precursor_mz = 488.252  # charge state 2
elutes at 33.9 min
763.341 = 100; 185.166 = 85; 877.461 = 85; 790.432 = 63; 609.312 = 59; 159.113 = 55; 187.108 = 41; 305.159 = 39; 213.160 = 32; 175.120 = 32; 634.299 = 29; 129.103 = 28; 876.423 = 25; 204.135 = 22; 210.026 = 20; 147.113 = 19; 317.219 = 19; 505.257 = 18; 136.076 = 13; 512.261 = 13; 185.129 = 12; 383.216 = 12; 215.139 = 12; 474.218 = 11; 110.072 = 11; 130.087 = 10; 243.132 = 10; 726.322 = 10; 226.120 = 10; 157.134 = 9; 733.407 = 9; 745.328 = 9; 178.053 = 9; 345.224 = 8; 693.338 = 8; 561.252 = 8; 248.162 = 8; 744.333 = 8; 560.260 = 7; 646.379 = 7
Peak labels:
- y1, 175.12
- a2, 185.17
- b2, 213.16
- y3, 345.22
- y4, 505.26
- y5, 634.30
- y6-H2O, 745.33
- y6, 763.34
- y7, 876.42
Rank 1: VLEEC[Carbamidomethyl]GIR
Assignment confidence: 99%
PTMs: carbamidomethylation on C5 | Elemental formula: C40H70N12O14S | Calculated monoisotopic mass: 974.4855 Da | Intensity explained: 34% | Precursor neutral mass: 974.489 Da | Order taken from the database: G6-I7

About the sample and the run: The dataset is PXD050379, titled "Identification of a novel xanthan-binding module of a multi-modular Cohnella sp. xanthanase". The origin of the sample is Cohnella sp. Digestion was done with trypsin. Note that the data were acquired on Q Exactive HF with HCD fragmentation.